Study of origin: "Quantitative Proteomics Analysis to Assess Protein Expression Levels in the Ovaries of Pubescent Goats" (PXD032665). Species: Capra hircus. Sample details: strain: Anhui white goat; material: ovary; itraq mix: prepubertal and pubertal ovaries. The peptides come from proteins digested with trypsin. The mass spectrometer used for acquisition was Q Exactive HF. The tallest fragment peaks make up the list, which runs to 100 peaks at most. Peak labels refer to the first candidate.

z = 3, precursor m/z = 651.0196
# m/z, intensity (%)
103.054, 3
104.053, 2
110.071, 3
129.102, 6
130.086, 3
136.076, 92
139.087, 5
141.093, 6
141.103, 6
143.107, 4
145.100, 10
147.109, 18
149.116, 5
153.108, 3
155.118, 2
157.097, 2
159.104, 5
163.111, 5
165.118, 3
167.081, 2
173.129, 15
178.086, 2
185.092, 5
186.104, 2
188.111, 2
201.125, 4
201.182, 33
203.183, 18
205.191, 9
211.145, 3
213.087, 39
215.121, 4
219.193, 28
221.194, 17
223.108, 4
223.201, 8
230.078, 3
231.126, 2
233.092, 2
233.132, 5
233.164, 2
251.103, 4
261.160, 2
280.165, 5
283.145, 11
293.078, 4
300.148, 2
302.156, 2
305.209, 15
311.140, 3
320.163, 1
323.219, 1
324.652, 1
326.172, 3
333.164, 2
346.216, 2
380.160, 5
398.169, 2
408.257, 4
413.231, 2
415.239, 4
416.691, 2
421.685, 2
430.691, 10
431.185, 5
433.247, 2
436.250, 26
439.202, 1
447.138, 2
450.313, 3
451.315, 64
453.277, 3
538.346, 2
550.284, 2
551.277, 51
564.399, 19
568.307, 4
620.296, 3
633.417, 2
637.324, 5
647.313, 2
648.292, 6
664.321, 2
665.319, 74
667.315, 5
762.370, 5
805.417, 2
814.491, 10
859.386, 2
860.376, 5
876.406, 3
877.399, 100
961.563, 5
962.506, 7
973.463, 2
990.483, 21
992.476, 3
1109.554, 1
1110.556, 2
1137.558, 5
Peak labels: 451.315 = y1 | 564.399 = y2 | 814.491 = y4 | 961.563 = y5 | 436.250 = b1 | 551.277 = b2 | 665.319 = b3 | 762.370 = b4 | 877.399 = b5 | 990.483 = b6 | 1137.558 = b7 | 633.417 = y3-H2O | 647.313 = b3-H2O | 648.292 = b3-NH3 | 859.386 = b5-H2O | 860.376 = b5-NH3 | 973.463 = b6-NH3 | 408.257 = a1 | 637.324 = a3 | 1109.554 = a7 | 185.092 = int(PD-CO) | 213.087 = int(PD) | 223.108 = int(YS-CO) | 230.078 = int(DN) | 233.092 = int(YS-H2O) | 233.164 = int(IF-CO) | 251.103 = int(YS) | 261.160 = int(IF) | 283.145 = int(FY-CO) | 311.140 = int(FY) | 326.172 = int(PDI) | 380.160 = int(FYS-H2O) | 398.169 = int(FYS) | 104.053 = imm(M) | 136.076 = imm(Y) | 305.209 = cleaved tag
Peptide call: (itraq8)-MDNPDIFYSLK(itraq8) 0.99
Modified residues: an iTRAQ 8-plex tag on the N-terminus and an iTRAQ 8-plex tag on K11; Calculated monoisotopic mass: 1950.0382 Da; Mass error: -0.6 ppm; Explained intensity: 65%; Bonds covered: 9 of 10; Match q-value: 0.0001; Residues whose order the peaks leave open: Y8-S9